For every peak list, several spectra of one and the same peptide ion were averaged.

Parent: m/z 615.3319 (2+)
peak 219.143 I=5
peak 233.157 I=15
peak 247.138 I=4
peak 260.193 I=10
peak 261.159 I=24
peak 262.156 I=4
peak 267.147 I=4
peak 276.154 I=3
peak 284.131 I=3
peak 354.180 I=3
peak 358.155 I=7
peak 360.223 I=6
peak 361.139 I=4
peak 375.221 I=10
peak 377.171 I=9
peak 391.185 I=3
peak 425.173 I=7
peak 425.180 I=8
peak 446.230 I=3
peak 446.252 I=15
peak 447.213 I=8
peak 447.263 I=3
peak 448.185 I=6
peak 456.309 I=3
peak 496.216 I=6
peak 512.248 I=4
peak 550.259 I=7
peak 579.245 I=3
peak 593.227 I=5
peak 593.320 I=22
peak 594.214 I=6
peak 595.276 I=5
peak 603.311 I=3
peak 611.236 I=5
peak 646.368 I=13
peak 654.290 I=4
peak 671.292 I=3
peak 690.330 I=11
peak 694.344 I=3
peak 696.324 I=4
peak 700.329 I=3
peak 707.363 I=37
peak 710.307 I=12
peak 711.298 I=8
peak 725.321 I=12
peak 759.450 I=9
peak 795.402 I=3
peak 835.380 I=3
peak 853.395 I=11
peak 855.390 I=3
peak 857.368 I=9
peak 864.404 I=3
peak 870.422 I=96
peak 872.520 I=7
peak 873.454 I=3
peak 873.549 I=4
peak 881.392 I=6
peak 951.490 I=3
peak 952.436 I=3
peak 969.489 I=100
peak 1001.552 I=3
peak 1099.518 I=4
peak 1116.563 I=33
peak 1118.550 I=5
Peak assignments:
260.193	y2
375.221	y3
446.252	y4
593.320	y5
707.363	y6
354.180	y6²⁺
870.422	y7
969.489	y8
1116.563	y9
261.159	b2
360.223	b3
690.330	y6-NH3
853.395	y7-NH3
951.490	y8-H2O
1099.518	y9-NH3
952.436	b8-H2O
233.157	a2
219.143	int FV-CO
247.138	int FV
377.171	int VYN
425.173	int YNF
447.213	int FADL
496.216	int YNFA
447.263	y4 isotope
Proposed sequence: IFVYNFADLK - 99%
Molecular formula: C61H88N12O15
Share of listed intensity explained: 69%
Residues whose order the peaks leave open: L9-K10

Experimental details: The sample is from Zea mays. Peptides were fragmented with CID.